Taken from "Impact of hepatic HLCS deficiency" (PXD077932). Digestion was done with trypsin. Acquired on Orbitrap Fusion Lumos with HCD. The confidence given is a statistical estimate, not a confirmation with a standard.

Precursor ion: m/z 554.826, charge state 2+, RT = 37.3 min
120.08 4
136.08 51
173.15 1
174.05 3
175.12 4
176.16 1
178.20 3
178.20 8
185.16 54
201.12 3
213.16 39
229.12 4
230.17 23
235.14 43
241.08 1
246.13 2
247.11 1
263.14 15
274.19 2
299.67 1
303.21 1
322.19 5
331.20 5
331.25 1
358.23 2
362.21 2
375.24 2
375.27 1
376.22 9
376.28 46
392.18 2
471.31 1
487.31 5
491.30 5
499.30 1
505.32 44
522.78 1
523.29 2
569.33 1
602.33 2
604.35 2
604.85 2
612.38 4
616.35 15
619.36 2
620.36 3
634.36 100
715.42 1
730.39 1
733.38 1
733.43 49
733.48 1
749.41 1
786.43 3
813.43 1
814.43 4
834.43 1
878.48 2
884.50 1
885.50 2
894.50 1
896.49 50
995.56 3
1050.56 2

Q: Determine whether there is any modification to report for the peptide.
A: Yep: a TMT 6/10/11-plex tag on K7.

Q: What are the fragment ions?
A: 376.28: y1; 505.32: y2; 634.36: y3; 733.43: y4; 896.49: y5; 995.56: y6; 213.16: b2; 376.22: b3; 733.38: b6; 487.31: y2-18; 616.35: y3-18; 715.42: y4-18; 878.48: y5-18; 185.16: a2; 201.12: int. VE-28; 229.12: int. VE; 235.14: int. VY-28; 263.14: int. VY; 362.21: int. VYV; 392.18: int. YVE; 136.08: immonium Y; 230.17: cleaved tag

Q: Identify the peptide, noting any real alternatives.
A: {"IVYVEEK[+229.1629]": "99%"}

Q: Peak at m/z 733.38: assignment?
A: m/z 733.38 = b6; the first 6 residues (IVYVEE), charge 1+.